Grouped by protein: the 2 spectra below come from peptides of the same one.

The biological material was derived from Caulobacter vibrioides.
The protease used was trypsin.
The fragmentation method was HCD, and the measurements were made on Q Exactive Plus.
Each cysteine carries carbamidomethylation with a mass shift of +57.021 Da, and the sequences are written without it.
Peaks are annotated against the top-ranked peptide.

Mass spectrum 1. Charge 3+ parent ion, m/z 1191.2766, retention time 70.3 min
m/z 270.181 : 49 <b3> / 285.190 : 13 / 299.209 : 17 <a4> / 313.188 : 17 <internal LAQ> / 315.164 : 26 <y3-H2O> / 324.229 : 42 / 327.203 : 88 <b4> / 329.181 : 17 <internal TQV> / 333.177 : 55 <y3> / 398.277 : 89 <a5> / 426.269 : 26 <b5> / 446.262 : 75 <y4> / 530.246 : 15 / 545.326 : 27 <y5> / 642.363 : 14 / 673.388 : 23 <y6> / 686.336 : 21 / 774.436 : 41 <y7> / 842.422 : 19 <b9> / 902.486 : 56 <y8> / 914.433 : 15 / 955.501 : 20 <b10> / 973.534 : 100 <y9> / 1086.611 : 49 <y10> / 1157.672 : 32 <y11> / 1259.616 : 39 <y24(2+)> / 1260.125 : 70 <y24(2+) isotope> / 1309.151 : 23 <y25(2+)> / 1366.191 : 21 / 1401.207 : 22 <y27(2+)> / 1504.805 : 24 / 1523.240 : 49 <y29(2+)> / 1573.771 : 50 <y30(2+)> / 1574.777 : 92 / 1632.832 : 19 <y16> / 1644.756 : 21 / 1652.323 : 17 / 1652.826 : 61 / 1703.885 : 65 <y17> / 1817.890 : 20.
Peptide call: GVLGVTDEALVSTDFNHIAESSTAALAQTQVIEGK [almost certain, 99%]

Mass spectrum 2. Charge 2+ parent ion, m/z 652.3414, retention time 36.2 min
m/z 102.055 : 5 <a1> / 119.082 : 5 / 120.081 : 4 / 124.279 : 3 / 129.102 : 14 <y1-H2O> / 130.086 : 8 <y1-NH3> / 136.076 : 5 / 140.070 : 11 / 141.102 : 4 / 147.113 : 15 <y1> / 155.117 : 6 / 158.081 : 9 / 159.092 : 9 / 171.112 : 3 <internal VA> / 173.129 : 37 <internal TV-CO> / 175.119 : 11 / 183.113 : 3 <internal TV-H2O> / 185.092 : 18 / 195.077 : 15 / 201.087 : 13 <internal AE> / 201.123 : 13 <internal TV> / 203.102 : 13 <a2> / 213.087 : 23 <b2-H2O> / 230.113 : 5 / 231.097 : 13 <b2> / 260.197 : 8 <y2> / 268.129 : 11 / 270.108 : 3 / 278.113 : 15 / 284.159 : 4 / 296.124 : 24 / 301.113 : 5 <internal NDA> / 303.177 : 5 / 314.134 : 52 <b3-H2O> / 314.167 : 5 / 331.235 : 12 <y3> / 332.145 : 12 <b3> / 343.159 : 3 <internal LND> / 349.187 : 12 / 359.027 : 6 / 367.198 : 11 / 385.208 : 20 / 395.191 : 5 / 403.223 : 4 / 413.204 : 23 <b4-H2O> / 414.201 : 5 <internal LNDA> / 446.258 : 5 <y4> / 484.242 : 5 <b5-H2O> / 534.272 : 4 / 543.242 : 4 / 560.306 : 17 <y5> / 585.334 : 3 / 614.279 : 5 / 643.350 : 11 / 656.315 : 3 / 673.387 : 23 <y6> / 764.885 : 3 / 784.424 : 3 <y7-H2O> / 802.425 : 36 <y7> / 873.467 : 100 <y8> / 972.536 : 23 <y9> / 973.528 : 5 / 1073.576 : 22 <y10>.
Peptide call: ETTVAELNDALK [almost certain, 99%]

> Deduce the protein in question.
Glyceraldehyde 3-phosphate dehydrogenase (CCNA_03358, A0A0H3CEP3).

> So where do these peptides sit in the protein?
ETTVAELNDALK (252-263), GVLGVTDEALVSTDFNHIAESSTAALAQTQVIEGK (272-306).

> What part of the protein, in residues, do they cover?
47 of 335 residues, which is 14%.